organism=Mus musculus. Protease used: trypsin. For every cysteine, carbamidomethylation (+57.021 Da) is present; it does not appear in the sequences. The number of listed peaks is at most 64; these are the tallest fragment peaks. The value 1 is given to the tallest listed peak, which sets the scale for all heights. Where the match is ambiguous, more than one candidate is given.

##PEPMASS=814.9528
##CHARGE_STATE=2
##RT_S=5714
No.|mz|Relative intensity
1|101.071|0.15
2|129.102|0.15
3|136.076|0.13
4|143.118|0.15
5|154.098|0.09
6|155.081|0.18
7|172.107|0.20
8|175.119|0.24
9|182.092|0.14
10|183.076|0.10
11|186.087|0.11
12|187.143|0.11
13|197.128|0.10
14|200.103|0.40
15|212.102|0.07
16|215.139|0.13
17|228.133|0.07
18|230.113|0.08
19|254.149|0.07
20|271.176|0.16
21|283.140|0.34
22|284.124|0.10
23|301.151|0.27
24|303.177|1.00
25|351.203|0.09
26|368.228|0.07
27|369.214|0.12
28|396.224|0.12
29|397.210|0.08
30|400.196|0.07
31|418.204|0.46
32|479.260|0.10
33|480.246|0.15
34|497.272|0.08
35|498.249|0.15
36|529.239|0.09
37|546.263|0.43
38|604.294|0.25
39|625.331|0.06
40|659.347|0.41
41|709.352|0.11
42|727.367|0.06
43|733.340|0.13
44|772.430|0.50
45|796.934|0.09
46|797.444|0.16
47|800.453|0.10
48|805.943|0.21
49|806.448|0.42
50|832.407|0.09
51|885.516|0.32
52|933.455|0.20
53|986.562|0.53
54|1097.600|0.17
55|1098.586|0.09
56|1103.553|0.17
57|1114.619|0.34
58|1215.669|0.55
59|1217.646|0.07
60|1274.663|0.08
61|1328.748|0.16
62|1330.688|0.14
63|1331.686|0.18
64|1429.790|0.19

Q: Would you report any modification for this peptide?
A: Modified: yes (deamidation on N12).

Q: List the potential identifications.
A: QATLTQTLLIQN[+0.9840]GAR
How sure: 99%
Next best: -

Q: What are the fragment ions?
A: a(1) 101.07; a(2) 172.11; y(1) 175.12; b(2)-H2O 182.09; b(2)-NH3 183.08; int TL-CO 187.14; int TL-H2O 197.13; b(2) 200.10; int TQ-H2O 212.10; int TL 215.14; int TQ 230.11; b(3)-H2O 283.14; b(3)-NH3 284.12; b(3) 301.15; y(3) 303.18; b(4)-H2O 396.22; b(4)-NH3 397.21; y(4)-H2O 400.20; y(4) 418.20; b(5)-H2O 497.27; y(5)-NH3 529.24; y(5) 546.26; b(6)-H2O 625.33; y(6) 659.35; b(7)-NH3 727.37; y(7) 772.43; precursor-H2O²⁺ 805.94; y(8) 885.52; y(9) 986.56; y(10)-NH3 1097.60; y(10) 1114.62; y(11) 1215.67; y(12) 1328.75; y(13) 1429.79

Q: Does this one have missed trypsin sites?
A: Zero.

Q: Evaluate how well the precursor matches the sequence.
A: Error +1.1 ppm vs. calculated m/z 814.9519.

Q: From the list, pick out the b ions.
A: b2 and b3.